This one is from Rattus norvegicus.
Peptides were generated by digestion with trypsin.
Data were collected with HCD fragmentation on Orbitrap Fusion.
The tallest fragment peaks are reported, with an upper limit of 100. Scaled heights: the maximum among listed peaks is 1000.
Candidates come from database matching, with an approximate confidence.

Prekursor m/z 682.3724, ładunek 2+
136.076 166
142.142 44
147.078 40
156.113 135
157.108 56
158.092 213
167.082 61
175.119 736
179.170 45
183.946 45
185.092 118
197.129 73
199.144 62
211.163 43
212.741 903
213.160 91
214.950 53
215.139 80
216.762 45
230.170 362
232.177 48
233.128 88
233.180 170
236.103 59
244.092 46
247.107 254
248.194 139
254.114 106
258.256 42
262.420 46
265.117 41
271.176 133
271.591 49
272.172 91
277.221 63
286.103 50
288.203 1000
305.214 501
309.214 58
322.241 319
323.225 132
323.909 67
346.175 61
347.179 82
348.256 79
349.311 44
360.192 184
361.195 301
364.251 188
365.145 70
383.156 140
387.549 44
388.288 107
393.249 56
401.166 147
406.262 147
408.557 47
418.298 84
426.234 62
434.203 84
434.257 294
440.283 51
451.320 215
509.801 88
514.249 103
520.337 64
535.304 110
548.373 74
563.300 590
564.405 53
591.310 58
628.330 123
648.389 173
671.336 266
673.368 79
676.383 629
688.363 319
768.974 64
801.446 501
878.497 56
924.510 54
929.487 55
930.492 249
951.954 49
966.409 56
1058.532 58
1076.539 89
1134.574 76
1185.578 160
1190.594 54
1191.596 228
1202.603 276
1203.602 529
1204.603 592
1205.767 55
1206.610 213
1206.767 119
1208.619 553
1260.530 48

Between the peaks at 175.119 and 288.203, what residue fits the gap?
The spacing comes out at 113.084. That corresponds to leucine or isoleucine (L/I), residue mass 113.084.

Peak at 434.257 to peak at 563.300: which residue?
The match is glutamate (E): gap 129.043, residue mass 129.043.

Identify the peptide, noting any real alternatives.
- [+304.2071]-EELPSSELR, 98%

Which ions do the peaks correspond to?
175.119: y1; 288.203: y2; 591.310: y5; 688.363: y6; 801.446: y7; 930.492: y8; 434.257: b1; 563.300: b2; 676.383: b3; 1076.539: b7; 157.108: y1-H2O; 158.092: y1-NH3; 271.176: y2-NH3; 671.336: y6-NH3; 929.487: b6-H2O; 1058.532: b7-H2O; 406.262: a1; 535.304: a2; 648.389: a3; 673.368: p-H2O++; 401.166: internal PSSE; 514.249: internal PSSEL; 305.214: tag ion